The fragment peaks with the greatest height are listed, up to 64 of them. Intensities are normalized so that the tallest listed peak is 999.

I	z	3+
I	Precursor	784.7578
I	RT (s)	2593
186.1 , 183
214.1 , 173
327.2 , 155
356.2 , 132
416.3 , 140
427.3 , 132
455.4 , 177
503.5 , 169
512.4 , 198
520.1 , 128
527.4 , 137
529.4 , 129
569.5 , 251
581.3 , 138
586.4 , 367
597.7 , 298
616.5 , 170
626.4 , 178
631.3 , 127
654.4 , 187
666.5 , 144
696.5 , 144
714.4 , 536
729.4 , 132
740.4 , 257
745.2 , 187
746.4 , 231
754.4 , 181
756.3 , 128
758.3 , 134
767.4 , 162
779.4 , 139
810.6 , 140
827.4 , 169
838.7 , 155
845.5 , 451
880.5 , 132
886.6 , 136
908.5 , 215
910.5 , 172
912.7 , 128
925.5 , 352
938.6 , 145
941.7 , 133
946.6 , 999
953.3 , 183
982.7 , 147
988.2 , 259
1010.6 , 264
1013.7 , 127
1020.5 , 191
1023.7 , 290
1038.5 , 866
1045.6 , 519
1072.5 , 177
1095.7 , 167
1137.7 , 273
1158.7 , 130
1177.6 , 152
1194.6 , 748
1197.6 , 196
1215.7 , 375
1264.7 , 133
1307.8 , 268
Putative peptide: VPIVD(+57.02)GDDGLVGLVTMQGILQR
Confidence in the match: 0.40
Next best: VPIVDGD(+57.02)DGLVGLVTMQGILQR, 0.20; VPIVDGDD(+57.02)GLVGLVTMQGILQR, 0.10; none of these, 0.30
Fragment ions for the leading candidate: [(946.6, "y8"), (1038.5, "b10"), (1194.6, "b12"), (714.4, "y6 or y13(2+)"), (1045.6, "y9"), (845.5, "y7"), (1215.7, "y11"), (586.4, "y5"), (925.5, "b9"), (1137.7, "b11"), (1307.8, "b13"), (569.5, "b11(2+)"), (512.4, "y4-17"), (1020.5, "b10-18"), (654.4, "b13(2+)"), (754.4, "b15(2+)"), (696.5, "y6-18"), (416.3, "y3"), (581.3, "b5"), (886.6, "y17(2+)"), (1158.7, "y10"), (529.4, "y4"), (912.7, "b18(2+)")]

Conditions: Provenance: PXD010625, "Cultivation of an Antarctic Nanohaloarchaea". Recorded for this sample: run type: fraction series; organism: Candidatus Nanohaloarchaeum antarcticus with Halorubrum lacusprofundi (enrichment co-culture); material: cells (whole cell protein extract); extract: SDS-PAGE gel slice, in-gel trypsin digest; fraction: gel slice 52-95 kDa. Digested with trypsin. Instrument: Orbitrap Fusion Lumos. Expect fragment mass errors of up to 0.5 m/z.